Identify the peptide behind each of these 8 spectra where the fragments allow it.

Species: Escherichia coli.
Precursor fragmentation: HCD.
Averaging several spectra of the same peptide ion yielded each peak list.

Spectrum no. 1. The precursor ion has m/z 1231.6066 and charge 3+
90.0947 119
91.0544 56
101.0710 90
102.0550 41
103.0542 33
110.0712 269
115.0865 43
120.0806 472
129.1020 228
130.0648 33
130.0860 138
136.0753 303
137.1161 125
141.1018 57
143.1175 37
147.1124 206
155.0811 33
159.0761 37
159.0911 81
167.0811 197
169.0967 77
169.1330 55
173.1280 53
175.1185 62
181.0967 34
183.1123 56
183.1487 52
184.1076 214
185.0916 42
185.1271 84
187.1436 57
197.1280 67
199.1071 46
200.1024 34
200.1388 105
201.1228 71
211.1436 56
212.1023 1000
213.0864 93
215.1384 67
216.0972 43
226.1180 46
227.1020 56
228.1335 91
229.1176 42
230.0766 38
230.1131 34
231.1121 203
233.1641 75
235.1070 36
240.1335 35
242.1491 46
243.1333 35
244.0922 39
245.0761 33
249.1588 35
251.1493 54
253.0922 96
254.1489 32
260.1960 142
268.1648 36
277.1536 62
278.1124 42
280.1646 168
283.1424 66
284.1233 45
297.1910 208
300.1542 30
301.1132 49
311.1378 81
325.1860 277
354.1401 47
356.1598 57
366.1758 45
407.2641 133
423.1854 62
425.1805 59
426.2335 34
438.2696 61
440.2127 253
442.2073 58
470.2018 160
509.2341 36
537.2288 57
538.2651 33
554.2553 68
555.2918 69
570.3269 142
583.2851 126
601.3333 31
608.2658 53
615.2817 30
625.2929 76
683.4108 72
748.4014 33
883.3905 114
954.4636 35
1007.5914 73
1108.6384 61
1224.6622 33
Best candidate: Q[Gln->pyro-Glu]FPNIDNAYM[Oxidation]ELGTNRADAVLHDTPNILYFIK
Probability correct: 0.90
Modified residues: cyclisation to pyroglutamate on Q1 and oxidation on M10 | Order not fixed by the main ion series: Q1-P3, D6-A8, Y9-D23, P25-I27
Peaks accounted for: 120.0806: immonium F | 136.0753: immonium Y | 325.1860: internal PNI | 110.0712: immonium H | 440.2127: internal PNID | 129.1020: y_1-18 | 147.1124: y_1 | 231.1121: a_2 | 470.2018: b_4 | 570.3269: y_4 | 260.1960: y_2 | 130.0860: y_1-17 | 407.2641: y_3 | 583.2851: b_5 | 883.3905: b_8 | 625.2929: internal PNIDNA | 1007.5914: y_8 | 683.4108: y_5 | 555.2918: a_5 | 554.2553: internal PNIDN | 277.1536: y_4-17^2+ | 438.2696: internal PNIL | 1108.6384: y_9 | 442.2073: a_4 | 356.1598: b_3 | 301.1132: internal DNA | 354.1401: internal HDT | 366.1758: internal LHD | 102.0550: immonium E | 426.2335: internal TPNI | 748.4014: internal PNILYF | 601.3333: internal PNILY | 300.1542: internal ELG

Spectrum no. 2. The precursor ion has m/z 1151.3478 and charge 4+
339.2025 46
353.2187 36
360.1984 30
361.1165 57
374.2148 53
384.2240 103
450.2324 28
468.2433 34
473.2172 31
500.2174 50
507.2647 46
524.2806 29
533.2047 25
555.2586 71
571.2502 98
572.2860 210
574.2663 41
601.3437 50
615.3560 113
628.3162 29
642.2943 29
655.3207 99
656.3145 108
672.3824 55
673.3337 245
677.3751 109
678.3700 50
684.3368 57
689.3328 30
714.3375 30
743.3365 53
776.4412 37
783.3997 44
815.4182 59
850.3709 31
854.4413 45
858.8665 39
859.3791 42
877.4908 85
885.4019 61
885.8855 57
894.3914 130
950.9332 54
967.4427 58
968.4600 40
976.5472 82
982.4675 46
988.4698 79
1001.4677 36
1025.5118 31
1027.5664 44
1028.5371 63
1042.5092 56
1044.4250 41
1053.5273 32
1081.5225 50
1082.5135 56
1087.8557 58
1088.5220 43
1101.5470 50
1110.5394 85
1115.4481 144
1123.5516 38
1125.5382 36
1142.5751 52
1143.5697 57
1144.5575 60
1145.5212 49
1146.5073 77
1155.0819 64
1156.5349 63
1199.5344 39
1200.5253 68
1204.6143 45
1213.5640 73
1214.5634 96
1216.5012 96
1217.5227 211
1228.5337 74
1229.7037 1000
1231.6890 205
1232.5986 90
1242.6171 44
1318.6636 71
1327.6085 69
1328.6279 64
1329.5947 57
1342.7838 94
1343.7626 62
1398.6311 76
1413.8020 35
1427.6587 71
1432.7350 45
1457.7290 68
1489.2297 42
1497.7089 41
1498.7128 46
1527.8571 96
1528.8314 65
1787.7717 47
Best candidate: QGVVTDNGNVILDVHGMEILDPIAM[Oxidation]ENAINAIPGVVTVGLFANR
Probability correct: 0.60
Runners-up: QGVVTDNGNVILDVHGM[Oxidation]EILDPIAMENAINAIPGVVTVGLFANR [0.25]
The doubt is over which residue is modified.
Peaks accounted for under the best match: 1229.7037: y_12 | 615.3560: y_12^2+ | 677.3751: y_6 | 384.2240: b_4 | 1527.8571: y_15 | 1342.7838: y_13 | 877.4908: y_8 | 1110.5394: b_21^2+ | 976.5472: y_9 | 885.4019: b_9 | 967.4427: b_10-17 | 1101.5470: b_21-18^2+ | 678.3700: y_6 M+1 | 339.2025: internal AIPG | 507.2647: y_4 | 1242.6171: b_24-17^2+ | 968.4600: b_10-17 M+1 | 776.4412: y_7 | 353.2187: internal PGVV | 1413.8020: y_14 | 468.2433: b_5-17 | 360.1984: y_3 | 714.3375: b_7

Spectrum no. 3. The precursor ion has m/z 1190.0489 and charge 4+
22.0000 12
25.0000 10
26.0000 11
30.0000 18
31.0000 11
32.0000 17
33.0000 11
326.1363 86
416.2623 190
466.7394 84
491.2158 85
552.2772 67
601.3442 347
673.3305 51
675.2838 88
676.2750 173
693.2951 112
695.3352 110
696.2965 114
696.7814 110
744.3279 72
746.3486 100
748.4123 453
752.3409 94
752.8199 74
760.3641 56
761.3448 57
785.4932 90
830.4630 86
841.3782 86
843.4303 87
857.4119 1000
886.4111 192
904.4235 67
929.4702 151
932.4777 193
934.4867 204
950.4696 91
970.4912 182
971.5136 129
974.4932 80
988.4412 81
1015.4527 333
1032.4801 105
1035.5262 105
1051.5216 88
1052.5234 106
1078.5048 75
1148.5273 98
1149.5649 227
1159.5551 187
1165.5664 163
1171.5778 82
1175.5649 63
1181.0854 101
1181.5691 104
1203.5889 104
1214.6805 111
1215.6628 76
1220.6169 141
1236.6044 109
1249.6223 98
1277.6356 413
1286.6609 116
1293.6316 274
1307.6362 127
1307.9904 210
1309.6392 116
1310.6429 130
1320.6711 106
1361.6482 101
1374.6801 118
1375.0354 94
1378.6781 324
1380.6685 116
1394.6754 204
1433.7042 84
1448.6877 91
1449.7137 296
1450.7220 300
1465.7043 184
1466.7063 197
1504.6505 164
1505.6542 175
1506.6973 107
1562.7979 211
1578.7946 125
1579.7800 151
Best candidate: QPEHSN[Deamidated]PLEC[Carbamidomethyl]DTLC[Carbamidomethyl]FM[Oxidation]GTTVVSGTAQAM[Oxidation]VIATGANTWFGQLAGR
Probability correct: 0.80
Runners-up: QPEHSNPLEC[Carbamidomethyl]DTLC[Carbamidomethyl]FM[Oxidation]GTTVVSGTAQ[Deamidated]AM[Oxidation]VIATGANTWFGQLAGR [0.05]
The doubt is over which residue is modified.
Peaks accounted for under the best match: 748.4123: y_7 | 1277.6356: y_12 | 601.3442: y_6 | 1015.4527: b_9-18 | 1378.6781: y_13 | 1450.7220: y_14 M+1 | 1449.7137: y_14 | 1149.5649: y_10 | 1562.7979: y_15 | 934.4867: y_8 | 886.4111: b_8-18 | 416.2623: y_4 | 1505.6542: b_13-17 | 676.2750: b_6-18 | 1504.6505: b_13-18 | 1220.6169: y_11 | 696.2965: b_12-18^2+ | 696.7814: b_12-17^2+ | 1035.5262: y_9 | 1203.5889: y_11-17 | 1361.6482: y_13-17 | 752.8199: b_13-18^2+ | 904.4235: b_8

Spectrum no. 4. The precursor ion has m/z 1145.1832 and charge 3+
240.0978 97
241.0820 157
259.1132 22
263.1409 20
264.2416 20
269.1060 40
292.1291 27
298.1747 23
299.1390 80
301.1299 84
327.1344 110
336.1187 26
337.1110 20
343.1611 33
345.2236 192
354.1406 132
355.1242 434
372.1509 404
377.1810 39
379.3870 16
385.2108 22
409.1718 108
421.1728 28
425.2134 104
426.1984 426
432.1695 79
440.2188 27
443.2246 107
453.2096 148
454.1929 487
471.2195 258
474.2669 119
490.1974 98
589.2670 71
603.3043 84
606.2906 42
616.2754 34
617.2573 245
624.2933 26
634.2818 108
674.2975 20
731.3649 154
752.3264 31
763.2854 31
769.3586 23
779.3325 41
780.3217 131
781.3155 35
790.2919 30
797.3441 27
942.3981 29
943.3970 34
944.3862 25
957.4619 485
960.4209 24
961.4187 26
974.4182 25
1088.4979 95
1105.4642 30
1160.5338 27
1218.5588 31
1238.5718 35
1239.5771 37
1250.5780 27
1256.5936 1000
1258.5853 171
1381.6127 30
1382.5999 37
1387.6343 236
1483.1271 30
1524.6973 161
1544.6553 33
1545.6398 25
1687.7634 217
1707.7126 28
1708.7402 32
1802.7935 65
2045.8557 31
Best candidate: QENVYYYITTLNEN[Deamidated]YHMPAMPEGAEEGIR
Probability correct: 0.75
Runners-up: QENVYYYITTLN[Deamidated]ENYHMPAMPEGAEEGIR [0.20]
The doubt is over which residue is modified.
Peaks accounted for under the best match: 1256.5936: y_12 | 454.1929: b_4-17 | 957.4619: y_9 | 355.1242: b_3-17 | 426.1984: internal VYY | 372.1509: b_3 | 471.2195: b_4 | 617.2573: b_5-17 | 1387.6343: y_13 | 1687.7634: y_15 | 345.2236: y_3 | 1524.6973: y_14 | 241.0820: b_2-17 | 731.3649: y_7 | 453.2096: b_4-18 | 354.1406: b_3-18 | 780.3217: b_6-17 | 474.2669: y_4 | 327.1344: internal YY | 634.2818: b_5 | 443.2246: a_4 | 490.1974: internal YYY | 240.0978: b_2-18 | 1088.4979: y_10 | 301.1299: internal YH | 603.3043: y_5 | 299.1390: internal YY-28 | 432.1695: internal YHM | 589.2670: internal VYYY | 1802.7935: y_16 | 606.2906: a_5 | 779.3325: b_6-18 | 269.1060: internal HM | 377.1810: internal NVY | 1239.5771: y_12-17 | 1238.5718: y_12-18 | 781.3155: b_6-17 M+1 | 616.2754: b_5-18 | 943.3970: b_7-18 M+1 | 343.1611: internal ENV | 2045.8557: y_18 | 942.3981: b_7-18 | 440.2188: internal YYI | 797.3441: b_6 | 944.3862: b_7-18 M+2 | 769.3586: a_6 | 263.1409: internal VY

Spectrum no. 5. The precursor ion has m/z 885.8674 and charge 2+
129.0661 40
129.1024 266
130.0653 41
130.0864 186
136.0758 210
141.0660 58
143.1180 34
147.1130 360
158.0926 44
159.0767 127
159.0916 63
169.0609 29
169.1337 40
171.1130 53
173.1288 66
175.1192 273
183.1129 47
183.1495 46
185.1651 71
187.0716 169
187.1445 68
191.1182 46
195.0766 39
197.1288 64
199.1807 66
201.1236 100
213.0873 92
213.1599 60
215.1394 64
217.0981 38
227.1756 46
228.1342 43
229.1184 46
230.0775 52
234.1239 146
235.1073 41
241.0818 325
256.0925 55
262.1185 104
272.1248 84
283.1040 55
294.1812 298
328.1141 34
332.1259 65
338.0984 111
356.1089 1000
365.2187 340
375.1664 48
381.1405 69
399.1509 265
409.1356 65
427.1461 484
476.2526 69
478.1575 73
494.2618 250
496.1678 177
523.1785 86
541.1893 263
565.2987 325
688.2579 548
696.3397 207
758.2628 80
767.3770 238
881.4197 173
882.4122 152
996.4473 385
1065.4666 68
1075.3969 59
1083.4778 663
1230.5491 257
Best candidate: Q[Gln->pyro-Glu]EDANFSN[Deamidated]NAMAEAFK
Probability correct: 0.70
Runners-up: Q[Gln->pyro-Glu]EDANFSNN[Deamidated]AMAEAFK [0.30]
The doubt is over which residue is modified.
Peaks accounted for under the best match: 356.1089: b_3 | 1083.4778: y_10 | 688.2579: b_6 | 427.1461: b_4 | 996.4473: y_9 | 147.1130: y_1 | 365.2187: y_3 | 565.2987: y_5 | 241.0818: b_2 | 294.1812: y_2 | 129.1024: y_1-18 | 399.1509: a_4 | 541.1893: b_5 | 1230.5491: y_11 | 494.2618: y_4 | 767.3770: y_7 | 696.3397: y_6 | 130.0864: y_1-17 | 881.4197: y_8 | 187.0716: internal DA | 882.4122: y_8 M+1 | 234.1239: internal NF-28 | 159.0767: internal DA-28 | 338.0984: b_3-18 | 262.1185: internal NF | 213.0873: a_2 | 523.1785: b_5-18 | 272.1248: internal AEA | 758.2628: b_7-17 | 476.2526: y_4-18 | 1065.4666: y_10-18 | 332.1259: internal MAE | 409.1356: b_4-18 | 1075.3969: b_10 | 230.0775: internal N[Deamidated]N | 235.1073: internal FS | 217.0981: internal FS-18 | 328.1141: a_3

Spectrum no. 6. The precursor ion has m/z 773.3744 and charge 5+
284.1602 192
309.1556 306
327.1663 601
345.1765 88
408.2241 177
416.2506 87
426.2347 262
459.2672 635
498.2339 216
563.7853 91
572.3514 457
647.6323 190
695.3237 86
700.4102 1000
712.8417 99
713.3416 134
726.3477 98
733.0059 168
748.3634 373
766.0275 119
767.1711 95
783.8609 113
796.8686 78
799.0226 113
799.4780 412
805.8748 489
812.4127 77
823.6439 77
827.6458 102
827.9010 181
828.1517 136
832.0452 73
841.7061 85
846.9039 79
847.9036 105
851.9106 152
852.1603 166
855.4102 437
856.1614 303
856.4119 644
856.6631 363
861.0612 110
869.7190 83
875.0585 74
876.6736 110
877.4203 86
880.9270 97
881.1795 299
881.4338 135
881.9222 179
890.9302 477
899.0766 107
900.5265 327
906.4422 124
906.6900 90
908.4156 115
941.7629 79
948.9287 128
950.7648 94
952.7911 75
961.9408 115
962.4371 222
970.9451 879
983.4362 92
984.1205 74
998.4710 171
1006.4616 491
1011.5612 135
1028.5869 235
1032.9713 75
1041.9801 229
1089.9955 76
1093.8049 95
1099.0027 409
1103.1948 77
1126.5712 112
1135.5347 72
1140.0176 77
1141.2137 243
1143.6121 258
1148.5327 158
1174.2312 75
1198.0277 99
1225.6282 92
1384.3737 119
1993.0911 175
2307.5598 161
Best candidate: PTTVNGGTVHFKGEVVN[Deamidated]AAC[Carbamidomethyl]AVDAGS[Phospho]VDQTVQLGQVR
Probability correct: 0.25
Runners-up: PTT[Phospho]VNGGTVHFKGEVVN[Deamidated]AAC[Carbamidomethyl]AVDAGSVDQTVQLGQVR [0.20]; PT[Phospho]TVNGGTVHFKGEVVN[Deamidated]AAC[Carbamidomethyl]AVDAGSVDQTVQLGQVR [0.20]; PTTVN[Deamidated]GGT[Phospho]VHFKGEVVNAAC[Carbamidomethyl]AVDAGSVDQTVQLGQVR [0.20]
The doubt is over which residue is modified.
Peaks accounted for under the best match: 700.4102: y_6 | 459.2672: y_4 | 572.3514: y_5 | 799.4780: y_7 | 900.5265: y_8 | 1143.6121: y_10 | 1028.5869: y_9 | 1011.5612: y_9-17 | 983.4362: y_18-17^2+ | 1135.5347: b_33^3+

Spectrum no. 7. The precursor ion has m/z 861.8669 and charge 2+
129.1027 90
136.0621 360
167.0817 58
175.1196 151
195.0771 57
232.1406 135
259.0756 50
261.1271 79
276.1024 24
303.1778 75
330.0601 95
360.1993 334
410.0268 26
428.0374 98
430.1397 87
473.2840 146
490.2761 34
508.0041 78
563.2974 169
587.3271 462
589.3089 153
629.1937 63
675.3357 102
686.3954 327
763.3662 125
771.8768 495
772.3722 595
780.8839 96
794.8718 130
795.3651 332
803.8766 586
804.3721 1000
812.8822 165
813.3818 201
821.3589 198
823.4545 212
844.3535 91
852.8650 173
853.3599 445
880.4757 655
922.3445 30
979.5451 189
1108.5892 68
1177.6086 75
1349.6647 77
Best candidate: QM[Oxidation]GN[Deamidated]S[Phospho]EVGHVNLGAGR
Probability correct: 0.99
Modified residues: oxidation on M2, deamidation on N4 and phosphorylation on S5 | Order not fixed by the main ion series: Q1-M2, G3-S5
Peaks accounted for: 880.4757: y_9 | 587.3271: y_6 | 853.3599: precursor-17^2+ | 360.1993: y_4 | 686.3954: y_7 | 823.4545: y_8 | 813.3818: precursor-98^2+ M+1 | 979.5451: y_10 | 852.8650: precursor-18^2+ | 812.8822: precursor-98^2+ | 589.3089: y_12-98^2+ | 175.1196: y_1 | 473.2840: y_5 | 232.1406: y_2 | 675.3357: y_14-98^2+ | 430.1397: b_4-18 | 1349.6647: y_14-98 | 303.1778: y_3 | 1177.6086: y_12-98 | 1108.5892: y_11 | 259.0756: b_2-17 | 490.2761: y_10^2+ | 276.1024: b_2

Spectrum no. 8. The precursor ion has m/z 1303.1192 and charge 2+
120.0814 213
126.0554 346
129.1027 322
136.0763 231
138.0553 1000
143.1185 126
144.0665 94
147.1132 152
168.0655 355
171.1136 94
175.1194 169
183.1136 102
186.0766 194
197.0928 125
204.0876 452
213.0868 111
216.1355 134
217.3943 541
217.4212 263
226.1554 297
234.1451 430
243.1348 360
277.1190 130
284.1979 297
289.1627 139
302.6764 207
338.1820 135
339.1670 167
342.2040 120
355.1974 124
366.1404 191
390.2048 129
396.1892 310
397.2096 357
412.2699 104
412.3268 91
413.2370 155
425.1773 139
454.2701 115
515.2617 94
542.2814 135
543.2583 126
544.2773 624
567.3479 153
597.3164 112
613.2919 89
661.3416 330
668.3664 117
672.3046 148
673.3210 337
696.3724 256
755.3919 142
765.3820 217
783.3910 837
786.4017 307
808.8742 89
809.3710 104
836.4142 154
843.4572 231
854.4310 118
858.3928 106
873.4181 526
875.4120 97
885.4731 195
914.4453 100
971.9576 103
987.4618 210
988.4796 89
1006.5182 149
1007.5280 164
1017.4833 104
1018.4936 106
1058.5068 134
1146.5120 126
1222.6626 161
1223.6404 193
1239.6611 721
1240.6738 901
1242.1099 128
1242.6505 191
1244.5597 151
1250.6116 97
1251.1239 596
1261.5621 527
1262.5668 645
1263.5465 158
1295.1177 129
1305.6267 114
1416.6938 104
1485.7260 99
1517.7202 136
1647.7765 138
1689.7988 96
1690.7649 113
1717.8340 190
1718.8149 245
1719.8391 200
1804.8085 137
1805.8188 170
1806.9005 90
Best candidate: QVQGFEINGN[Deamidated]TGSLTANPDC[Carbamidomethyl]VINR
Probability correct: 0.55
Runners-up: QVQGFEIN[Deamidated]GNTGSLTANPDC[Carbamidomethyl]VINR [0.35]
The doubt is over which residue is modified.
Peaks accounted for under the best match: 873.4181: y_7 | 661.3416: y_5 | 396.1892: b_4-17 | 120.0814: immonium F | 987.4618: y_8 | 175.1194: y_1 | 339.1670: b_3-17 | 836.4142: y_16-18^2+ | 672.3046: b_6-17 | 289.1627: y_2 | 1517.7202: y_14 | 542.2814: b_5-18 | 338.1820: b_3-18 | 1058.5068: y_9 | 543.2583: b_5-17 | 1416.6938: y_13 | 1689.7988: y_16 | 988.4796: y_8 M+1